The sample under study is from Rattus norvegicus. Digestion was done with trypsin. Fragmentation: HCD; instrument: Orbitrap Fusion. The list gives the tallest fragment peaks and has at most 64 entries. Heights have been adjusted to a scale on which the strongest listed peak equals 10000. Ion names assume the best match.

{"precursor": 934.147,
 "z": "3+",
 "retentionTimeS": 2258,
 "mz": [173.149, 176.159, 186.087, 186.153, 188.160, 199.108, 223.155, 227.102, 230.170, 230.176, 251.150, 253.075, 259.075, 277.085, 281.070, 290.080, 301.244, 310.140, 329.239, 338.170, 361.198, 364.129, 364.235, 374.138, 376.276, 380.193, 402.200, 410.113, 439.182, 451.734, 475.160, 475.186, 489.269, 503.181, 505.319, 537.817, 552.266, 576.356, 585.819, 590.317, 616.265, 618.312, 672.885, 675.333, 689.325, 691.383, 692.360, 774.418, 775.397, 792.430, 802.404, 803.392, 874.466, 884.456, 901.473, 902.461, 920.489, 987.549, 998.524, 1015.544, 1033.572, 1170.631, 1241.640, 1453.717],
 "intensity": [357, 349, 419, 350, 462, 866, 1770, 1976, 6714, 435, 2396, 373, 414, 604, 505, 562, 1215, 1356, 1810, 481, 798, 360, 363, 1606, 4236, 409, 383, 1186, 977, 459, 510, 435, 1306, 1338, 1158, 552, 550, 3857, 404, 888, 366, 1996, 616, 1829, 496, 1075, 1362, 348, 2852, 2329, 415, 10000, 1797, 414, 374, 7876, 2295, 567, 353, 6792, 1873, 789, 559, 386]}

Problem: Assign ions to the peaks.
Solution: internal GQ (186.087) | internal PE-CO (199.108) | internal IH-CO (223.155) | internal PE (227.102) | whole tag (230.170) | internal IH (251.150) | internal EM(+15.99)-H2O (259.075) | internal EM(+15.99) (277.085) | internal C(+57.02)E (290.080) | a1 (301.244) | b1 (329.239) | internal IHL (364.235) | internal PEM(+15.99) (374.138) | y1 (376.276) | internal EIH (380.193) | internal C(+57.02)EGQ (475.160) | b2 (489.269) | internal PEM(+15.99)E (503.181) | y2 (505.319) | y3 (576.356) | y8^2+ (585.819) | a3 (590.317) | internal PEM(+15.99)EI (616.265) | b3 (618.312) | b4 (675.333) | y4 (691.383) | y5-H2O (774.418) | y5-NH3 (775.397) | y5 (792.430) | b5 (803.392) | a6 (874.466) | b6-H2O (884.456) | b6 (902.461) | y6 (920.489) | a7 (987.549) | b7-NH3 (998.524) | b7 (1015.544) | y7 (1033.572) | y8 (1170.631) | b9 (1241.640) | b11-CH4SO (1453.717)

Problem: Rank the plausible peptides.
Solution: (+229.16)-VC(+57.02)EGQVLPEM(+15.99)EIHLQTDAEK(+229.16), probability 99%

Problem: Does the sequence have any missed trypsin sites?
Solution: The peptide contains none.

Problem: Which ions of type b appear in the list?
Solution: b1, b2, b3, b4, b5, b6, b7 and b9.